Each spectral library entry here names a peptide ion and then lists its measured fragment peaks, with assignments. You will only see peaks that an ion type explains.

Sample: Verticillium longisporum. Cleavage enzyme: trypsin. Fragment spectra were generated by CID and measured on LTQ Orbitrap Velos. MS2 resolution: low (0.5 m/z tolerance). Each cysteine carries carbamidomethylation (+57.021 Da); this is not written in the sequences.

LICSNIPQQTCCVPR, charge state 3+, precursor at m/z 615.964
- {272.2, 67} y2
- {513.3, 27} y4-H2O
- {527.8, 34} b9²⁺
- {531.5, 52} y4
- {564.4, 215} y9-H2O²⁺
- {573.3, 999} y9²⁺
- {578.4, 23} b10²⁺
- {588.3, 42} b5
- {630.0, 31} y10²⁺
- {684.4, 113} b6-NH3
- {691.5, 29} y5
- {701.3, 331} b6
- {788.0, 60} b13²⁺
- {792.3, 51} y6
- {801.4, 111} y13-H2O²⁺
- {810.4, 51} y13²⁺
Reliability: 0.99

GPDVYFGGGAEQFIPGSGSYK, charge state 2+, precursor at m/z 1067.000
- {677.4, 109} y7-H2O
- {695.4, 999} y7
- {696.5, 79} y7 M+1
- {808.4, 73} y8
- {882.9, 25} y17²⁺
- {921.5, 26} b10
- {955.4, 33} y9
- {1050.4, 65} b11
- {1178.5, 24} b12
- {1212.6, 45} y11
- {1213.6, 11} y11 M+1
- {1283.8, 37} y12
- {1307.7, 22} b13-H2O
- {1325.5, 68} b13
- {1340.7, 35} y13
- {1397.6, 36} y14
- {1420.6, 134} b14-H2O
- {1438.6, 587} b14
- {1439.7, 114} b14 M+1
- {1454.6, 82} y15
- {1455.6, 15} y15 M+1
- {1601.8, 69} y16
Reliability: 0.99

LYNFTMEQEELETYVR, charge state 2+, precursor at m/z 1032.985
- {437.3, 190} y3
- {538.4, 743} y4 or b4
- {667.5, 727} y5
- {762.6, 296} y6-H2O
- {763.6, 149} y6-H2O M+1
- {780.7, 543} y6
- {886.2, 348} y14-H2O²⁺
- {909.7, 489} y7
- {1156.6, 134} b9
- {1285.8, 432} b10
- {1295.8, 620} y10
- {1296.8, 155} y10 M+1
- {1398.5, 461} b11
- {1426.6, 643} y11
- {1427.5, 178} y11 M+1
- {1527.5, 999} y12 or b12
- {1773.9, 250} b14-H2O
- {1791.9, 137} b14
- {1873.8, 173} b15-NH3
- {1890.9, 387} b15
Reliability: 0.99

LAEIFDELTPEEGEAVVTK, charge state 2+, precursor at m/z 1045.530
- {689.3, 42} b6
- {703.5, 84} y7
- {800.3, 53} b7-H2O
- {814.4, 41} y8-H2O
- {818.4, 118} b7
- {832.1, 81} y8 or y15²⁺
- {888.9, 41} y16²⁺
- {903.4, 65} a8
- {931.3, 435} b8
- {932.4, 77} b8 M+1
- {1004.5, 102} a9
- {1014.3, 794} b9-H2O
- {1015.4, 198} b9-H2O M+1
- {1032.3, 651} b9
- {1033.4, 109} b9 M+1
- {1058.5, 96} y10
- {1059.6, 53} y10 M+1
- {1141.6, 53} y11-H2O
- {1159.6, 999} y11
- {1160.7, 242} y11 M+1
- {1254.7, 43} y12-H2O
- {1272.5, 97} y12
- {1273.5, 83} y12 M+1
- {1387.6, 64} b12
- {1516.8, 95} y14
- {1555.5, 122} b14-H2O
- {1644.5, 38} b15
- {1645.7, 68} y15-H2O
- {1663.6, 78} y15
- {1725.8, 66} b16-H2O
- {1743.6, 245} b16
- {1744.7, 152} b16 M+1
- {1842.7, 140} b17
- {1843.6, 79} b17 M+1
Reliability: 0.99

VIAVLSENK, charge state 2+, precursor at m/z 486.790
- {185.2, 126} a2
- {213.2, 297} b2
- {244.3, 40} y2-NH3
- {373.3, 56} y3-NH3
- {383.2, 173} b4
- {477.4, 411} y4
- {496.5, 136} b5
- {583.3, 87} b6
- {590.4, 424} y5
- {591.4, 41} y5 M+1
- {689.5, 189} y6
- {690.6, 97} y6 M+1
- {760.5, 999} y7
- {761.5, 477} y7 M+1
Reliability: 0.99